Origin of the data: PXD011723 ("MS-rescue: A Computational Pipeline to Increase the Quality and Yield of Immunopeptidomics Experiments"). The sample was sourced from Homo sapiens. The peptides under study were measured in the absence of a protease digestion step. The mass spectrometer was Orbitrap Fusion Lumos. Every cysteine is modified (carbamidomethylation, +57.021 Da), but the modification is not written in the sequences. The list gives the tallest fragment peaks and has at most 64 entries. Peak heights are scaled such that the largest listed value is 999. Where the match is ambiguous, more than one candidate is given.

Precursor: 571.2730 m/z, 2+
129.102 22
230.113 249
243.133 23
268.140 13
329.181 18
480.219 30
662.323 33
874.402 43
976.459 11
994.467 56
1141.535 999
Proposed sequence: [Gln->pyro-Glu]-QRPDNPREF (0.90)
Modified residues: cyclisation to pyroglutamate on the N-terminus
Formula: C49H72N16O16
Monoisotopic mass: 1140.5312 Da
Share of listed intensity explained: 75%
Bonds covered: 3 of 8
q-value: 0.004
Stretches of unproven order: Q1-R2, P3-D4, N5-E8
Annotation:
129.102 22 unassigned
230.113 249 unassigned
243.133 23 unassigned
268.140 13 b2
329.181 18 unassigned
480.219 30 b4
662.323 33 y5
874.402 43 y7
976.459 11 b8
994.467 56 unassigned
1141.535 999 prec